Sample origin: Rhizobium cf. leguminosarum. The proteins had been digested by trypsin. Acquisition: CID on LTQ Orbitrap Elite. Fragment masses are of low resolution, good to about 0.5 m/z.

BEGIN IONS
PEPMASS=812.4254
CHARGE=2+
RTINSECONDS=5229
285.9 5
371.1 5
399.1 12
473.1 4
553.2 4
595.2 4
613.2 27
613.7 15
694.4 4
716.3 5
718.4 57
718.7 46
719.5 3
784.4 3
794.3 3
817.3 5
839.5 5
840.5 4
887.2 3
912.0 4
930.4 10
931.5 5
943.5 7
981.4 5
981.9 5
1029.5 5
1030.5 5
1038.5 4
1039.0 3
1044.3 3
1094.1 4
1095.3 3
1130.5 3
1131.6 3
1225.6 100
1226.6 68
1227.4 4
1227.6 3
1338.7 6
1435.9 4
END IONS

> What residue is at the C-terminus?
K (lysine).

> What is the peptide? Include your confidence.
GMPIPVVITYYQDK
Confidence in the match: 0.99

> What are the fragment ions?
mz,ion
285.9,b3+
371.1,a4+
399.1,b4+
553.2,y4+
595.2,b6+
613.2,y10++
694.4,b7+
716.3,y5+
718.4,y12++
817.3,y6+
930.4,y7+
931.5,y7+ isotope
1029.5,y8+
1225.6,y10+
1226.6,y10+ isotope
1338.7,y11+

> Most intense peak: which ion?
The annotation at m/z 1225.6 is y10+, which stands for the last 10 residues (PVVITYYQDK), charge 1+.

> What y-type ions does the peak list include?
y4, y5, y6, y7, y8, y10, y11 and y12.

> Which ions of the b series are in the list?
b3, b4, b6 and b7.

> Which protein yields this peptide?
Large ribosomal subunit protein uL11 (rplK, B5ZYS3, Rhizobium leguminosarum), residues 52 to 65.